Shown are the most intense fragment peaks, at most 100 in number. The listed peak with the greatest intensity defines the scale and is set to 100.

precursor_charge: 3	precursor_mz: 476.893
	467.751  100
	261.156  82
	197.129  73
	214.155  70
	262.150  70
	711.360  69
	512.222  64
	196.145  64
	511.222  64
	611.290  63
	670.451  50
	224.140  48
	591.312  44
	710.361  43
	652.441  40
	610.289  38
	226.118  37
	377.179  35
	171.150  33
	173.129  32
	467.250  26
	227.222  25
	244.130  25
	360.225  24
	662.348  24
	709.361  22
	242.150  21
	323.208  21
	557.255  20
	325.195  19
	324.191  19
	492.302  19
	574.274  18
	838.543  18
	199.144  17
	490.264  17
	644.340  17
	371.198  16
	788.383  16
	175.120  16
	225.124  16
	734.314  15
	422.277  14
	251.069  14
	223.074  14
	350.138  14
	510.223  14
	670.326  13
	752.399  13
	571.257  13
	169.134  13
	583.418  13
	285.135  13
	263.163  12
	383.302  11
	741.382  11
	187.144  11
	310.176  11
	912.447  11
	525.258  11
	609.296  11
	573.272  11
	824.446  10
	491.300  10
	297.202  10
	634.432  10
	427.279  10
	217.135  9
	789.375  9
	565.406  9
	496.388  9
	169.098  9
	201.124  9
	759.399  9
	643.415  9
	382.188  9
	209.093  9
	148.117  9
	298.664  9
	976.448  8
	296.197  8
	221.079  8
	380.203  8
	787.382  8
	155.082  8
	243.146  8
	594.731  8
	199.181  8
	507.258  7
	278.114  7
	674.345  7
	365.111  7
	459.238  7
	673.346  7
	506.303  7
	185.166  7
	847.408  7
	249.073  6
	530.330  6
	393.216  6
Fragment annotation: y2 +YK (310.18); y4 +NM[Oxidation] (571.26); y5 +Y (734.31); y6 +L (847.41); y7 +E (976.45); y8++ +H (557.26); b2 +AP (169.10); y3-CH4SO (393.22); y4-CH4SO (507.26); y7-CH4SO (912.45); y8-CH4SO++ (525.26)
Ranked matches:
- APFHELYNM[Oxidation]YK: highly likely
Modified residues: oxidation on M9 | Formula: C67H93N15O18S | Bond coverage: 7 of 10 | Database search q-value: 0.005 | Observed mass: 1427.657 Da | Order taken from the database: A1-P2, N8-M9, Y10-K11

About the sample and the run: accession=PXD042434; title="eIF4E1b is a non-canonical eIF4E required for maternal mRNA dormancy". The sample was sourced from Danio rerio. Protein digestion was performed with trypsin. Peptide fragmentation: HCD.